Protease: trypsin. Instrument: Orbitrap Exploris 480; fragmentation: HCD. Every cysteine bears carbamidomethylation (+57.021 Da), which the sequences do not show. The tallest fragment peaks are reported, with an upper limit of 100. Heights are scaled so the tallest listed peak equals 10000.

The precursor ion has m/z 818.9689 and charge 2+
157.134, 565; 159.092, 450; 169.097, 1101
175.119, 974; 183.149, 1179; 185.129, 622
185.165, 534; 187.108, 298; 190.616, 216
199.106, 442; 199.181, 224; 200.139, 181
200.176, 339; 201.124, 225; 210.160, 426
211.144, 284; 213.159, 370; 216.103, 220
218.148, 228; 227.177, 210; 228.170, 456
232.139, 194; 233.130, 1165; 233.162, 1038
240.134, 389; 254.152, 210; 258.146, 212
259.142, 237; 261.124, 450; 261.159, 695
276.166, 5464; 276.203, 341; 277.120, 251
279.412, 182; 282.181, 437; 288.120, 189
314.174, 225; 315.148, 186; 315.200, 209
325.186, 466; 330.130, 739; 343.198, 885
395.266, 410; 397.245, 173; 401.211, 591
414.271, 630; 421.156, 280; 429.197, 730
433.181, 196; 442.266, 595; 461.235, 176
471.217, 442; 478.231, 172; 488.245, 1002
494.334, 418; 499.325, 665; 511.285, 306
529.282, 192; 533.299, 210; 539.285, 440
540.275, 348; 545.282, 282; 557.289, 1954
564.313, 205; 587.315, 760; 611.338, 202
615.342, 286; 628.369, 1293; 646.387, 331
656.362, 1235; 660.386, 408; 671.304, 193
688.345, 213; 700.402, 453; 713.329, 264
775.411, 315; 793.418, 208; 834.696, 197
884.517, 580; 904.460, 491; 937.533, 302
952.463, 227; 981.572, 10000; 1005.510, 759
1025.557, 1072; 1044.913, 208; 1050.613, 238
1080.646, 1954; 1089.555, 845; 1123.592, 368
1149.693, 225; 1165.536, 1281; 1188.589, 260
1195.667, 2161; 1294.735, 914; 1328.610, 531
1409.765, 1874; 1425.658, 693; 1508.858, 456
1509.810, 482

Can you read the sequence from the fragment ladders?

The precursor has m/z 818.9689 and charge 2+, which gives a neutral mass of 1635.923 Da.

y series, read from the C-terminus, starting from water plus a proton (19.018):
y1 175.119: +156.101 = R
y2 276.166: +101.047 = T
y4 488.245: +212.079 = a gap that fits D + P (order open)
y5 587.315: +99.070 = V
y6 700.402: +113.087 = L/I
y8 884.517: +184.115 = a gap that fits A + L/I (order open)
y9 981.572: +97.055 = P
y10 1080.646: +99.074 = V
y11 1195.667: +115.021 = D
y12 1294.735: +99.068 = V
y13 1409.765: +115.030 = D
What remains between the final y ion and the whole peptide (MH+)? 227.17 = a gap that fits K + V (order open)

The b ions, taken from the N-terminus, build up from a proton (1.007):
b2 228.170: +227.163 = a gap that fits K + V (order open)
b3 343.198: +115.028 = D
b4 442.266: +99.068 = V
b5 557.289: +115.023 = D
b6 656.362: +99.073 = V
b ion 937.533: +281.171 = an unread stretch
b ion 1050.613: +113.080 = L/I
b ion 1149.693: +99.080 = V

The steps fix [gap 227.163]DVDVP[gap 184.115]LV[gap 212.079]TR, where a mass stands for residues that they leave open. L is written for L/I.

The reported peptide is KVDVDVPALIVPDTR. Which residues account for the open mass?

KV weighs 227.163, for the gap of 227.163.
AL weighs 184.121, for the gap of 184.115.
PD weighs 212.080, for the gap of 212.079.
Total: 1635.920 Da calculated, 1635.923 Da from the precursor.

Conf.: 99%
Peak identities: [(157.134, "int(AL-CO)"), (169.097, "int(PA)"), (175.119, "y1"), (185.129, "int(AL)"), (199.181, "int(LI-CO)"), (200.176, "a2"), (210.160, "b2-H2O"), (211.144, "b2-NH3"), (227.177, "int(LI)"), (228.170, "b2"), (259.142, "y2-NH3"), (276.166, "y2"), (282.181, "int(PAL)"), (315.200, "a3"), (325.186, "b3-H2O"), (330.130, "int(DVD)"), (343.198, "b3"), (395.266, "int(PALI)"), (414.271, "a4"), (429.197, "int(VDVD)"), (442.266, "b4"), (471.217, "y4-NH3"), (488.245, "y4"), (494.334, "int(PALIV)"), (539.285, "b5-H2O"), (557.289, "b5"), (587.315, "y5"), (628.369, "a6"), (656.362, "b6"), (700.402, "y6"), (884.517, "y8"), (937.533, "b9"), (981.572, "y9"), (1050.613, "b10"), (1080.646, "y10"), (1149.693, "b11"), (1195.667, "y11"), (1294.735, "y12"), (1409.765, "y13")]
Probably mixed in: VLPYCTEDLVLCR [z=2] - b2 213.159, y5 660.386, y6 775.411, y7 904.460, y9 1165.536, y11 1425.658